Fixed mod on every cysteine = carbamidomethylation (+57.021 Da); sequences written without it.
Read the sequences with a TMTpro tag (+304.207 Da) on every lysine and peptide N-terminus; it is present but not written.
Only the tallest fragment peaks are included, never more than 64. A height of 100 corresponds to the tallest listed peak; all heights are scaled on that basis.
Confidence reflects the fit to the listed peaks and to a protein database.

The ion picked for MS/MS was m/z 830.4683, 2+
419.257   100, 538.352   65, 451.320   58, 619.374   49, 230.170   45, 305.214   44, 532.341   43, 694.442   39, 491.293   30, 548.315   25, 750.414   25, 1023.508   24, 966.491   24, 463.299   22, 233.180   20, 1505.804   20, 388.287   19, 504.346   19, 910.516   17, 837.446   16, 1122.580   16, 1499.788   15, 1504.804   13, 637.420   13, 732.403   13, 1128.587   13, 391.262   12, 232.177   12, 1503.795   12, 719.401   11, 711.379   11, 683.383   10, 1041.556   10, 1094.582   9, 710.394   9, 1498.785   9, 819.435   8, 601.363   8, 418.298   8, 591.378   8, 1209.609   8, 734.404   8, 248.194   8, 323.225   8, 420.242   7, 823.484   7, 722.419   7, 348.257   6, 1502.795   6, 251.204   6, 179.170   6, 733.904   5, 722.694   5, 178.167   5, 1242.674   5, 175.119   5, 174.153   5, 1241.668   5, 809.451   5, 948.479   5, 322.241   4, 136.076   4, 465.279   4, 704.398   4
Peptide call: NLSMSEGVSK
Estimated probability: 99%
Not ruled out: -
Elemental formula: C58[13C]14H124N14[15N]4O23S
Theoretical neutral mass: 1658.9159 Da
Matched intensity: 63%
Backbone bonds with an ion: 9 of 9
Protein: Krev interaction trapped protein 1 (Krit1, A6K277)
Location: 607-616
Organism: Rattus norvegicus
Order taken from the database: none
Fragment assignments:
419.257   100 b1, 538.352   65 y2, 451.320   58 y1, 619.374   49 b3, 230.170   45 unknown, 305.214   44 cleaved tag, 532.341   43 b2, 694.442   39 y4, 491.293   30 unknown, 548.315   25 unknown, 750.414   25 b4, 1023.508   24 b7, 966.491   24 b6, 463.299   22 unknown, 233.180   20 unknown, 1505.804   20 unknown, 388.287   19 unknown, 504.346   19 a2, 910.516   17 y6, 837.446   16 b5, 1122.580   16 b8, 1499.788   15 unknown, 1504.804   13 unknown, 637.420   13 y3, 732.403   13 b4-H2O, 1128.587   13 y8, 391.262   12 a1, 232.177   12 unknown, 1503.795   12 unknown, 719.401   11 unknown, 711.379   11 unknown, 683.383   10 unknown, 1041.556   10 y7, 1094.582   9 a8, 710.394   9 unknown, 1498.785   9 unknown, 819.435   8 b5-H2O, 601.363   8 b3-H2O, 418.298   8 unknown, 591.378   8 a3, 1209.609   8 b9, 734.404   8 unknown, 248.194   8 unknown, 323.225   8 unknown, 420.242   7 unknown, 823.484   7 y5, 722.419   7 a4, 348.257   6 unknown, 1502.795   6 unknown, 251.204   6 unknown, 179.170   6 unknown, 733.904   5 unknown, 722.694   5 unknown, 178.167   5 unknown, 1242.674   5 y9 13C, 175.119   5 unknown, 174.153   5 unknown, 1241.668   5 y9, 809.451   5 a5, 948.479   5 b6-H2O, 322.241   4 unknown, 136.076   4 unknown, 465.279   4 unknown, 704.398   4 unknown

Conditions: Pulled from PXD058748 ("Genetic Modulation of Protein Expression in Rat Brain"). Sample organism: Rattus norvegicus. Sample details: material: whole brain. The digestion used trypsin. MS2 spectra: HCD, acquired on Orbitrap Fusion.